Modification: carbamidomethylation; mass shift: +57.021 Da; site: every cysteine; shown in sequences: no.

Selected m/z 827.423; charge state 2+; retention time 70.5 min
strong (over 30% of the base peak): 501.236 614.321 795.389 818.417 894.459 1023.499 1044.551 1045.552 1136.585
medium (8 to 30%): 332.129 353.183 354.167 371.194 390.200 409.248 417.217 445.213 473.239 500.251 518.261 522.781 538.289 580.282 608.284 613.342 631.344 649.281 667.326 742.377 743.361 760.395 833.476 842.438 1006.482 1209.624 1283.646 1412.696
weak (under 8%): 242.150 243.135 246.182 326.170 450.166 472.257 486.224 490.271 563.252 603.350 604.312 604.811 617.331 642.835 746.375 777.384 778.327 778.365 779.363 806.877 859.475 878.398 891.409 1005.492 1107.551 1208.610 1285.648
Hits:
#1 QLEFLEVQEEYVK | high
Modified residues: none
Calculated mass: 1652.8298 Da
Cleavages seen: 10 of 12
Annotated peaks: 242.150 b2+; 243.135 int. LE; 246.182 y2+; 353.183 b3-H2O+; 354.167 b3-NH3+; 371.194 b3+; 390.200 int. LEF; 409.248 y3+; 500.251 b4-H2O+; 501.236 b4-NH3+; 518.261 b4+; 538.289 y4+; 603.350 a5+; 613.342 b5-H2O+; 614.321 b5-NH3+; 631.344 b5+; 667.326 y5+; 742.377 b6-H2O+; 743.361 b6-NH3+; 760.395 b6+; 777.384 y6-H2O+; 778.365 y6-NH3+; 795.389 y6+; 818.417 precursor-H2O++; 842.438 b7-NH3+; 894.459 y7+; 1005.492 y8-H2O+; 1006.482 y8-NH3+; 1023.499 y8+; 1136.585 y9+; 1283.646 y10+; 1412.696 y11+

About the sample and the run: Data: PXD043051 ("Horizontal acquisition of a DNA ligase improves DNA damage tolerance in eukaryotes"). Sample species: Adineta vaga. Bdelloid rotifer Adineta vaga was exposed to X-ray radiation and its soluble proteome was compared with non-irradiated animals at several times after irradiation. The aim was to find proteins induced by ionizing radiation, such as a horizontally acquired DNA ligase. Conditions of this sample: material: whole animal soluble protein extract. Digestion enzyme: trypsin. Recorded on timsTOF Pro.